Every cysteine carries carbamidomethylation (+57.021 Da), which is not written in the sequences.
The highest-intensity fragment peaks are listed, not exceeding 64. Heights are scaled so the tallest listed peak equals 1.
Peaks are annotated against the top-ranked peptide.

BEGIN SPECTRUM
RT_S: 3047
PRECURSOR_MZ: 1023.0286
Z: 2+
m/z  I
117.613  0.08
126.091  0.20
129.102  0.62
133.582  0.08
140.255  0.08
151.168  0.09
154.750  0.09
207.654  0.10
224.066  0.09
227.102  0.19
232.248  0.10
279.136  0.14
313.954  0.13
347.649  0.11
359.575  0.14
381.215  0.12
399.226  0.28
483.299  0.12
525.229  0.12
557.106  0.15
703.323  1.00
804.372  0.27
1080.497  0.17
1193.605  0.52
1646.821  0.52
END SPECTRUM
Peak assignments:
703.32: y6
804.37: y7 +T
1193.61: y10 +LYL
1646.82: y14
399.23: b3 +[Acetyl]-DLK
129.10: y1-H2O
381.22: b3-H2O
227.10: internal PE
Proposed sequence: [Acetyl]-DLKPENLLYLTPEENSK
Confidence: 90%
Alternative assignments: none in contention
Elemental formula: C91H145N21O32 | Monoisotopic mass: 2044.0365 Da | Bonds covered: 4 of 16 | Organism: Homo sapiens | Precursor neutral mass: 2044.043 Da | Residues the ladder does not order: D1-K3, P4-L7, L8-L10, P12-K17

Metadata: The sample comes from Homo sapiens. The proteins had been digested by trypsin. Fragmented by HCD.